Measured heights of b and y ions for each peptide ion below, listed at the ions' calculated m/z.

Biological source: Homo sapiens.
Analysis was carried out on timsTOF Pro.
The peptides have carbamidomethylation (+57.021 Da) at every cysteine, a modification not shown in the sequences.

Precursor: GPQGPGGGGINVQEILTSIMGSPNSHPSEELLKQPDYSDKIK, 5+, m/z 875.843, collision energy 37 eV
283.140  5786 b3
340.162  4473 b4
388.292  3158 y3
483.251  7302 y8^2+
494.236  8484 b6
503.319  3158 y4
551.257  2566 b7
590.351  4671 y5
608.279  4735 b8
611.327  7040 y10^2+
665.300  5853 b9
667.869  4735 y11^2+
724.411  4013 y12^2+
753.414  4013 y6
778.384  6053 b10
788.933  7169 y13^2+
868.441  7698 y7
892.427  8618 b11
896.970  5195 y15^2+
945.496  4406 y16^2+
965.494  8618 y8
991.496  10000 b12
1014.026  6316 y17^2+
1057.542  5000 y18^2+
1093.552  3551 y9
1119.554  4933 b13
1163.090  4933 y20^2+
1206.606  3420 y21^2+
1221.647  2237 y10
1235.116  6973 y22^2+
1248.597  3749 b14
1292.135  2960 b27^2+
1300.637  4473 y23^2+
1334.731  3880 y11
1361.681  7826 b15
1451.219  1447 y26^2+

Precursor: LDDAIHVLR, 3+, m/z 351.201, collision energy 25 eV
262.669  4036 y4^2+
288.203  4836 y2
387.271  10000 y3
469.756  3818 y8^2+
524.330  7490 y4
637.414  3201 y5
708.452  3491 y6
823.478  3127 y7

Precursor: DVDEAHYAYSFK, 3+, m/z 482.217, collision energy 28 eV
381.213  5073 y3
458.222  10000 y7^2+
459.172  4927 b4
493.740  8843 y8^2+
544.277  5942 y4
615.314  3840 y5
615.775  8042 y10^2+
665.309  4131 y11^2+
778.377  5942 y6
915.436  2827 y7
986.473  6958 y8

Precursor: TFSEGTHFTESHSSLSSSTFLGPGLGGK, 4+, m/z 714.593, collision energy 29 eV
349.713  10000 y8^2+
423.248  6665 y9^2+
431.261  4666 y5
473.771  1222 y10^2+
504.725  6167 b9^2+
522.219  5225 b5
528.314  4500 y6
585.336  8945 y7
698.420  3999 y8
760.326  4221 b7
824.866  2834 b15^2+
845.488  3333 y9
946.536  3167 y10
955.414  6001 b18^2+
1005.937  6777 b19^2+
1079.472  3667 b20^2+
1136.014  2612 b21^2+

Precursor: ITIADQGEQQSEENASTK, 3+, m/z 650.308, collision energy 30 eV
248.160  8833 y2
328.223  8543 b3
406.230  6989 y4
497.228  7963 y9^2+
514.287  4758 b5
520.273  4465 y5
642.346  6505 b6
649.315  10000 y6
699.367  5535 b7
778.358  5535 y7
811.350  6602 y15^2+
828.410  5535 b8
865.390  8736 y8
867.892  7086 y16^2+
956.468  5729 b9
993.448  6215 y9
1307.571  3981 y12

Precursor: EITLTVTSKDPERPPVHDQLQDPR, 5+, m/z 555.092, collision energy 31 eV
272.172  10000 y2
515.257  3352 y4
602.807  2974 y10^2+
628.341  2217 y5
651.333  3459 y11^2+
756.400  4055 y6
793.905  4595 y13^2+
842.432  3784 y14^2+
871.427  3945 y7
899.945  7622 y15^2+
1007.509  2324 y17^2+

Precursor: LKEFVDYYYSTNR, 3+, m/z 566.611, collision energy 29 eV
371.229  5752 b3
390.210  10000 y3
448.232  3386 b7^2+
477.242  8335 y4
617.366  2419 b5
640.305  9570 y5
732.393  4893 b6
803.368  6235 y6
895.456  3440 b7
966.432  4624 y7
1058.519  2795 b8
1081.458  3872 y8

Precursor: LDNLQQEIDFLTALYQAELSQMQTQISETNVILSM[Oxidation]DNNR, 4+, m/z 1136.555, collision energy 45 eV
229.118  3113 b2
289.162  2754 y2
343.161  6226 b3
403.205  2754 y3
456.245  4949 b4
489.737  3726 y8^2+
518.232  4746 y4
584.304  7295 b5
665.267  10000 y5
711.338  2908 y12^2+
712.362  1224 b6
752.299  6431 y6
754.854  5254 y13^2+
811.396  5918 y14^2+
841.405  4541 b7
865.383  8623 y7
875.425  4031 y15^2+
954.489  3215 b8
978.467  3367 y8
989.979  4949 y17^2+
1055.499  3928 y18^2+
1069.516  8164 b9
1077.536  2705 y9
1163.044  4336 y20^2+
1191.579  2551 y10
1216.584  2142 b10
1219.586  4236 y21^2+
1319.626  2092 y23^2+
1329.668  1786 b11
1465.187  3572 y25^2+
1614.837  2142 b14
1621.785  561 y14

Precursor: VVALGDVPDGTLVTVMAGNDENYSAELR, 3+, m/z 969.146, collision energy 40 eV
288.203  7058 y2
417.246  7530 y3
440.287  9177 b5
555.314  8589 b6
654.382  3414 b7
669.800  6119 y12^2+
738.378  5999 y6
852.421  6471 y7
941.454  10000 y17^2+
1096.491  5768 y9
1236.683  5883 b13

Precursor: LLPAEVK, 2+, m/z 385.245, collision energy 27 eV
227.175  2925 b2
246.181  1135 y2
375.224  4453 y3
446.261  8472 y4
543.314  10000 y5
656.398  2052 y6

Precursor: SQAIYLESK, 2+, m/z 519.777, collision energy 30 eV
234.145  497 y2
287.135  4526 b3
363.187  2289 y3
476.271  2986 y4
639.335  10000 y5
752.419  6470 y6
823.456  5273 y7